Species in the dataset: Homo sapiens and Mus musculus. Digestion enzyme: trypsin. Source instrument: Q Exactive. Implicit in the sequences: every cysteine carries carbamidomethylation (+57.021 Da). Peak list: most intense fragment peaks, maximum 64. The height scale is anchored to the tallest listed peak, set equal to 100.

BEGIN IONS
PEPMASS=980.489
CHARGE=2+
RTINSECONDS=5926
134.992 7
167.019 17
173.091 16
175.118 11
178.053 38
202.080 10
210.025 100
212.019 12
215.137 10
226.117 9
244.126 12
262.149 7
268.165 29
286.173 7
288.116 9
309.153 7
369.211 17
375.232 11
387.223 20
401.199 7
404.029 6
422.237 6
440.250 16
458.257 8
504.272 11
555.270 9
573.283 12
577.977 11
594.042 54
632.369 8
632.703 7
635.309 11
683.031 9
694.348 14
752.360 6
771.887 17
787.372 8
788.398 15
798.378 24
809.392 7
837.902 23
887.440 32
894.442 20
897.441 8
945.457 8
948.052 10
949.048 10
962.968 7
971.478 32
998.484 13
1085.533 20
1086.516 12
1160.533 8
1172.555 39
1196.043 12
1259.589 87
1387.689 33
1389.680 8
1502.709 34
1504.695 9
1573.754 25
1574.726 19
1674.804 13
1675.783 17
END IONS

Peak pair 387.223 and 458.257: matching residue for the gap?
The residue matching the gap of 71.034 is alanine (A), residue mass 71.037.

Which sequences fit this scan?
ATLTADKSSSTVYMELSR - near certain, 99%

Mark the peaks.
175.118 (y1); 262.149 (y2); 375.232 (y3); 504.272 (y4); 635.309 (y5); 798.378 (y6); 897.441 (y7); 998.484 (y8); 1085.533 (y9); 1172.555 (y10); 1259.589 (y11); 1387.689 (y12); 694.348 (y12++); 1502.709 (y13); 1573.754 (y14); 787.372 (y14++); 1674.804 (y15); 837.902 (y15++); 894.442 (y16++); 173.091 (b2); 286.173 (b3); 387.223 (b4); 458.257 (b5); 573.283 (b6); 268.165 (b3-H2O); 369.211 (b4-H2O); 440.250 (b5-H2O); 555.270 (b6-H2O); 945.457 (b10-NH3); 971.478 (p-H2O++); 215.137 (int(TL)); 244.126 (int(DK)); 288.116 (int(TAD)); 401.199 (int(LTAD))

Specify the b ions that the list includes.
b2, b3, b4, b5 and b6.

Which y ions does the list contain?
y1, y2, y3, y4, y5, y6, y7, y8, y9, y10, y11, y12, y13, y14, y15 and y16.

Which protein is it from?
Immunoglobulin heavy variable 1-62-2 (Ighv1-62-2, A0A0A6YXZ4, Mus musculus), residues 87 to 104; it is shared, with other genes numbering 6.

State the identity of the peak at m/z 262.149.
m/z 262.149 = y2; the last 2 residues (SR), charge 1+.